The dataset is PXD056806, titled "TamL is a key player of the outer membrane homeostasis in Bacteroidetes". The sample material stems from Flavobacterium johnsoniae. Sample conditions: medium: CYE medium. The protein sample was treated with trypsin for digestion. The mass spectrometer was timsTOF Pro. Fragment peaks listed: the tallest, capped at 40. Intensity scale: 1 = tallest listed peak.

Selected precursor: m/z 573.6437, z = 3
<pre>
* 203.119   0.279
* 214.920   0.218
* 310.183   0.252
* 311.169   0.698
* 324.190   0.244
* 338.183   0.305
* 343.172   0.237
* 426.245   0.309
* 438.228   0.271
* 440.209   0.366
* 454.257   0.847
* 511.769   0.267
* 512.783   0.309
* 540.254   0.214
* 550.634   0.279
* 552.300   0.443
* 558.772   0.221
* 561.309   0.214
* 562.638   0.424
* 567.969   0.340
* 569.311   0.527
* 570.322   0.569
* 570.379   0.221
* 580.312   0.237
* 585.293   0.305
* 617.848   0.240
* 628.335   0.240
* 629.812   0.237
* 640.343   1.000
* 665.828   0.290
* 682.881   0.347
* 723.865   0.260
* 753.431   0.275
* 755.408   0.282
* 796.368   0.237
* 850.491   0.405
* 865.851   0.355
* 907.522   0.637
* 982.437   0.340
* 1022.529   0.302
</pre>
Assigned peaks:
- 338.183: b4-H2O
- 454.257: y9^2
- 511.769: y10^2
- 552.300: y11-H2O^2
- 561.309: y11^2
- 567.969: precursor-NH3^3
- 569.311: y5
- 580.312: b6-H2O
- 617.848: y12^2
- 640.343: y6
- 753.431: y7
- 850.491: y8
- 907.522: y9
- 1022.529: y10
Top hit: ANGLEIVDGPLAGLHSR (prob. 0.99)
Modifications: none | Matched intensity: 43% | Backbone bonds with an ion: 8 of 16 | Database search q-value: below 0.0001 | Protein match: Thiol peroxidase (tpx, A0A1M7CG98) | Protein positions: 116-132